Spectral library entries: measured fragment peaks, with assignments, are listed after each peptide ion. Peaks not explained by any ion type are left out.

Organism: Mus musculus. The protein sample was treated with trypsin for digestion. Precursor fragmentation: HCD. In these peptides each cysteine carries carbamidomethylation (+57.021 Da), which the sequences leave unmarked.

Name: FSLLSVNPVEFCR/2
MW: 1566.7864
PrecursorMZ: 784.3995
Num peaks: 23
120.081 37 F immonium
173.128 32 int(SL-CO)
175.118 19 y1
199.179 12 int(LL-CO)
201.123 32 int(SL)
207.112 11 a2
217.097 13 b2-H2O
227.174 10 int(LL)
235.106 20 b2
296.196 7 int(SLL-H2O)
314.207 9 int(SLL)
330.180 68 b3-H2O
335.147 7 y2
348.191 35 b3
482.215 15 y3
611.252 9 y4
807.378 90 y6
921.419 86 y7
1020.488 40 y8
1068.580 11 b10-H2O
1107.522 100 y9
1220.606 33 y10
1333.677 7 y11
Chance of being right: 0.99

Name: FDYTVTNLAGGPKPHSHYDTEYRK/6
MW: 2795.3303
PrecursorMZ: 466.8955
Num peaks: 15
235.112 16 a2
263.104 35 b2
426.168 18 b3
509.203 44 b4-H2O
527.211 40 b4
556.258 22 y8++
572.277 24 y14+++
591.287 100 y15+++
608.275 17 b5-H2O
614.967 79 y16+++
652.662 18 y17+++
696.370 31 y5
716.833 37 y11++
811.393 43 y6
974.459 54 y7
Chance of being right: 0.99

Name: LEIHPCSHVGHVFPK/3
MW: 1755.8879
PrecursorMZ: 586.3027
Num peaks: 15
129.102 94 y1-H2O
130.086 33 y1-NH3
147.113 69 y1
215.139 49 a2
225.122 19 b2-H2O
226.154 19 y2-H2O
243.133 41 b2
244.165 100 y2
391.236 15 y3
493.284 15 b4
632.814 48 y11++
634.304 27 b11++
684.373 24 y6
701.344 18 y12++
757.888 16 y13++
Chance of being right: 0.99